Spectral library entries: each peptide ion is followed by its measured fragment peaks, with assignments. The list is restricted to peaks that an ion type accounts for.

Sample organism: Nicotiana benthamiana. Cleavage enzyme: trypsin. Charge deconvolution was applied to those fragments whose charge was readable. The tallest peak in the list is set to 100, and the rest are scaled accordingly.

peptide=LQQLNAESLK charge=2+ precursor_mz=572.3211
101.07|26[Q immonium] 102.05|8[E immonium] 129.10|26[y1-H2O] 130.09|8[y1-NH3] 147.11|24[y1]
225.12|18[b2-NH3] 242.15|58[b2] 347.23|13[y3] 370.21|11[b3] 476.27|8[y4]
547.31|10[y5] 661.35|33[y6] 774.44|40[y7] 884.48|19[y8-H2O] 885.47|37[y8-NH3]
902.49|100[y8] 1012.54|35[y9-H2O] 1013.52|19[y9-NH3]
Certainty: 99%

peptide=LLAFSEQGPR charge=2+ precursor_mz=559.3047
101.07|3[Q immonium] 102.05|4[E immonium] 120.08|20[F immonium] 157.13|4[internal LA-CO] 175.12|15[y1]
185.13|5[internal LA] 199.18|50[a2] 227.18|31[b2] 272.17|62[y2] 298.21|11[b3]
457.25|4[y4] 586.30|4[y5] 673.33|28[y6] 820.39|38[y7] 891.43|100[y8]
1004.51|10[y9]
Certainty: 99%

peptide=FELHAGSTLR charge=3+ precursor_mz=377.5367
102.05|3[E immonium] 110.07|25[H immonium] 112.09|3[R-NH3 immonium] 120.08|100[F immonium] 158.09|3[y1-NH3]
175.12|16[y1] 197.13|6[internal TL-H2O] 209.10|3[internal HA] 215.14|5[internal TL] 249.12|11[a2]
251.15|8[internal LH] 277.12|3[b2] 288.20|8[y2] 362.18|5[internal ELH-H2O] 380.19|6[internal ELH]
476.28|6[y4] 533.30|23[y5] 604.34|41[y6] 741.40|53[y7] 854.48|12[y8]
965.51|22[y9-H2O] 983.52|13[y9]
Certainty: 99%

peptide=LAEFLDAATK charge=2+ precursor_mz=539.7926
102.05|14[E immonium] 120.08|16[F immonium] 129.10|20[y1-H2O] 130.09|14[y1-NH3] 147.11|26[y1]
157.13|100[a2] 173.09|6[internal AT] 185.13|85[b2] 201.09|15[internal AE] 248.16|9[y2]
249.12|4[internal EF-CO] 258.11|6[internal DAA] 277.12|5[internal EF] 314.17|29[b3] 319.20|9[y3]
371.19|6[internal LDAA] 390.23|16[y4] 505.26|21[y5] 618.35|32[y6] 765.41|26[y7]
894.45|24[y8] 965.49|42[y9]
Certainty: 99%